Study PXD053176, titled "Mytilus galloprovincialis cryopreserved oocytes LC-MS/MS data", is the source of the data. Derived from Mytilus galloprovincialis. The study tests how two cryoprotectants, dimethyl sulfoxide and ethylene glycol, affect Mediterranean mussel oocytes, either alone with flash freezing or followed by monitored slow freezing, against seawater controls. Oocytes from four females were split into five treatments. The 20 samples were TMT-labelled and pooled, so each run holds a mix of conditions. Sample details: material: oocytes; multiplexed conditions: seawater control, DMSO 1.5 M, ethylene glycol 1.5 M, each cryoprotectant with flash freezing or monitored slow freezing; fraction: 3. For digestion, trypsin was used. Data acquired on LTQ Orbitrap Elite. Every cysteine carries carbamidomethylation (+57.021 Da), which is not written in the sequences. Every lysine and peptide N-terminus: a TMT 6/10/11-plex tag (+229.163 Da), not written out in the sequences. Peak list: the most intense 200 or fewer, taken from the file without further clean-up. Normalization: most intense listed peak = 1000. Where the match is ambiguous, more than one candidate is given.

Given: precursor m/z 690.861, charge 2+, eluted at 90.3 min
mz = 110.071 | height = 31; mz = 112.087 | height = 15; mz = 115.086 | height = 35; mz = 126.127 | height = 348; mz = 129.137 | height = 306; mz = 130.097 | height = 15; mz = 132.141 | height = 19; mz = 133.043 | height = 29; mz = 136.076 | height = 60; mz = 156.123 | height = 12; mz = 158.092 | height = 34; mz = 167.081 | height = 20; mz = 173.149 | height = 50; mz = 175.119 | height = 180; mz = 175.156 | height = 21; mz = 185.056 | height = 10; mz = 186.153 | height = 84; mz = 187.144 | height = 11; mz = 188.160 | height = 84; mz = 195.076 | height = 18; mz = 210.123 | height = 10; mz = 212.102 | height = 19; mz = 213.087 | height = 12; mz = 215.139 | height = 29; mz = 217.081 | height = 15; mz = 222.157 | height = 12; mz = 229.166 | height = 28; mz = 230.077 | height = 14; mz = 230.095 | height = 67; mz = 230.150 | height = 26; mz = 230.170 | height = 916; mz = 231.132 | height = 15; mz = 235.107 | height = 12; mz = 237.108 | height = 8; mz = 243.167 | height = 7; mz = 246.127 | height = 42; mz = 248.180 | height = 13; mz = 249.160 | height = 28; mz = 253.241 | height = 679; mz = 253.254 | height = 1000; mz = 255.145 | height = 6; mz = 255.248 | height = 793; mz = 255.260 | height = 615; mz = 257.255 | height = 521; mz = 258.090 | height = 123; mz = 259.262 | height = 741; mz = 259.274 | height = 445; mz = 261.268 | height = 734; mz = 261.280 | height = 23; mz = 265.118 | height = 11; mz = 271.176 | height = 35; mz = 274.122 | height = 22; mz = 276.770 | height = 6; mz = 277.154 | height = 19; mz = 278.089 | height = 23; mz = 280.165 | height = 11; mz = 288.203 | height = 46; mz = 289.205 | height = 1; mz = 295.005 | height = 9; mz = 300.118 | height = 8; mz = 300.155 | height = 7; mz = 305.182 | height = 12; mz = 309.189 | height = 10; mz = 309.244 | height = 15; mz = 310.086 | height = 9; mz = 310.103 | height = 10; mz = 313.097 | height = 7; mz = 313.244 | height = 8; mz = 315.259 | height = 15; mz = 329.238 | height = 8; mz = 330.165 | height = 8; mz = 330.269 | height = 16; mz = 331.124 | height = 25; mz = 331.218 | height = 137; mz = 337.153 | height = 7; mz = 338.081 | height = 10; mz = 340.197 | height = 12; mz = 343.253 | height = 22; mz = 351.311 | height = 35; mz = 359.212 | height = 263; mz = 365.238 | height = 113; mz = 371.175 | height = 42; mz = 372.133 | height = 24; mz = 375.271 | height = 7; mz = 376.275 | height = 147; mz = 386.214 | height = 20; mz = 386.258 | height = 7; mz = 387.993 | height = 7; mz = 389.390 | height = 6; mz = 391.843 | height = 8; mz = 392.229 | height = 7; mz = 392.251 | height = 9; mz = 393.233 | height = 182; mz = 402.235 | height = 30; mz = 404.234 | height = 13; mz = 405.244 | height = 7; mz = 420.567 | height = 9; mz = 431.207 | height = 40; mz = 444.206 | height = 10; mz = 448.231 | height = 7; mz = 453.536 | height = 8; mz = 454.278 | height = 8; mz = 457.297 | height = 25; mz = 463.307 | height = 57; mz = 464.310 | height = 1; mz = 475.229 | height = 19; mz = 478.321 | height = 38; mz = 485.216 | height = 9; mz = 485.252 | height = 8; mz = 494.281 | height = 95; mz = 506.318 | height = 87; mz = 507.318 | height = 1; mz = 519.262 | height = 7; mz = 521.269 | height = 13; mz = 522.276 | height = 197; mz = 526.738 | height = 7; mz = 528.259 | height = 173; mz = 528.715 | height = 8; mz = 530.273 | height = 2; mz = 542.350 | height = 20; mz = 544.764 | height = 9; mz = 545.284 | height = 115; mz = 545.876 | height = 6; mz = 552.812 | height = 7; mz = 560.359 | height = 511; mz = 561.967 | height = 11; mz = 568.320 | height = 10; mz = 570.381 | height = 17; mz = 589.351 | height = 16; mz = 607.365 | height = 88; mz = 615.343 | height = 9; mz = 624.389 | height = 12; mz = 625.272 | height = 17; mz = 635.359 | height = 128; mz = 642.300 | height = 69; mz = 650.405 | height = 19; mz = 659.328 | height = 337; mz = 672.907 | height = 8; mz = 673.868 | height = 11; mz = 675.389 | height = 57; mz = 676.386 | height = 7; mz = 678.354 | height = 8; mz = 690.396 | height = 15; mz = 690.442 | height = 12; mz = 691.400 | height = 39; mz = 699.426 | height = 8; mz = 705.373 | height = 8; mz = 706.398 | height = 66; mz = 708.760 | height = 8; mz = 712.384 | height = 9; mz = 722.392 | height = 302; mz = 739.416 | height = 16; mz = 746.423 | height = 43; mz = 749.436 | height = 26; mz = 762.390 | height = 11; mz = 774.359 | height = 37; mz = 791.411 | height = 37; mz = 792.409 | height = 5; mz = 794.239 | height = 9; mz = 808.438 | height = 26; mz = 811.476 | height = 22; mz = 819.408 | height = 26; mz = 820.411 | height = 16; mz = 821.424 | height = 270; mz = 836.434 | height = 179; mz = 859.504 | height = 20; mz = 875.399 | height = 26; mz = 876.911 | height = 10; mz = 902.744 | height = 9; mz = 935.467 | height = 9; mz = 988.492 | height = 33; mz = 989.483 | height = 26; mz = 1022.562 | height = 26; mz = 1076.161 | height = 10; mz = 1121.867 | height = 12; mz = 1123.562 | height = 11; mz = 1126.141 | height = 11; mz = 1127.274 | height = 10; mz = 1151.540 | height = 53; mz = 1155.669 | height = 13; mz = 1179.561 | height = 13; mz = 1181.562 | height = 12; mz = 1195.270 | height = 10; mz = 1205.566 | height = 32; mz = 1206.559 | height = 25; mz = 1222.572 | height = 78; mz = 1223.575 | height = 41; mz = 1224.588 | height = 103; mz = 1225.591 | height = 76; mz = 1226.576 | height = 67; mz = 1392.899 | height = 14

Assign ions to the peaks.
112.09 = immonium R-NH3, 126.13 = reporter, 129.14 = reporter, 133.04 = immonium C(cam), 136.08 = immonium Y, 158.09 = y1-NH3, 175.12 = y1, 230.17 = cleaved tag, 271.18 = y2-NH3, 288.20 = y2, 289.21 = y2 13C, 330.17 = y5++, 365.24 = a1, 393.23 = b1, 431.21 = y3-NH3, 448.23 = y3, 478.32 = a2, 506.32 = b2, 507.32 = b2 13C, 528.26 = y4-NH3, 545.28 = y4, 589.35 = b3-H2O, 607.37 = b3, 642.30 = y5-NH3, 659.33 = y5, 722.39 = b4, 774.36 = y6, 808.44 = a5, 819.41 = b5-NH3, 820.41 = b5-NH3 13C, 836.43 = b5, 875.40 = y7, 988.49 = y8

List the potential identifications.
YITDNPCIR (99%)
Another precursor seems to contribute: EYLADPSK/2 at m/z 690.89, with 376.28 = y1, 463.31 = y2, 522.28 = b2, 560.36 = y3, 635.36 = b3, 675.39 = y4, 706.40 = b4, 746.42 = y5, 821.42 = b5, 859.50 = y6